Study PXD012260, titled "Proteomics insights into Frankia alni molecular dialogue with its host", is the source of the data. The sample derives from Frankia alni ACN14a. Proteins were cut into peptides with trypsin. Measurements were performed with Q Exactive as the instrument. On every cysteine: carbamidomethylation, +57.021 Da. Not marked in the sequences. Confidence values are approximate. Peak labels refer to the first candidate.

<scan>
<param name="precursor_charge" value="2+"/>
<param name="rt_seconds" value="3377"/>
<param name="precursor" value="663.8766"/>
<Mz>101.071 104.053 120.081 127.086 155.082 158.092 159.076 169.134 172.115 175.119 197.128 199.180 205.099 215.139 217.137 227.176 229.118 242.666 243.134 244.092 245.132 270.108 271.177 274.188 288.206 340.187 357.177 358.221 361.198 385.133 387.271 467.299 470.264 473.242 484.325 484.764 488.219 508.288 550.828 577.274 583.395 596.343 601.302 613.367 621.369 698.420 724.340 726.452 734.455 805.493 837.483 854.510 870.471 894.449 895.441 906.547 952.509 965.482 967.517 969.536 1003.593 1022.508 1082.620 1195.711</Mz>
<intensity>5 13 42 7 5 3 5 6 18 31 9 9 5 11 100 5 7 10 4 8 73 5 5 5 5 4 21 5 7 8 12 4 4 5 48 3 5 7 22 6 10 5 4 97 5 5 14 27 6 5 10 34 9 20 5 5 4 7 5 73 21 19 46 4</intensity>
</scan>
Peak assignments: [(101.071, "immonium Q"), (104.053, "immonium M"), (158.092, "y(1)-17"), (175.119, "y(1)"), (199.180, "int LI-28"), (215.139, "int EI-28"), (217.137, "a(2)"), (227.176, "int LI"), (229.118, "int ID"), (243.134, "int EI"), (244.092, "int DQ"), (245.132, "b(2)"), (274.188, "y(2)"), (340.187, "int LPE"), (357.177, "int IDQ"), (387.271, "y(3)"), (470.264, "int LIDQ"), (473.242, "b(4)"), (596.343, "y(5)-17"), (601.302, "b(5)"), (613.367, "y(5)"), (726.452, "y(6)"), (837.483, "y(7)-17"), (854.510, "y(7)"), (952.509, "y(8)-17"), (969.536, "y(8)"), (1082.620, "y(9)"), (1195.711, "y(10)")]
Best candidate: MLIDQLPEIVR
Estimated probability: 95%
PTMs: none
Formula: C59H103N15O17S
Bonds covered: 9 of 10
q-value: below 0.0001
Organism: Frankia alni
Order taken from the database: P7-E8
Probably mixed in: TGFGAGLFSEWR (2+, m/z 664.33): b(2) 159.076, y(2) 361.198, y(4) 577.274, y(5) 724.340, y(7) 894.449, y(8) 965.482, y(9) 1022.508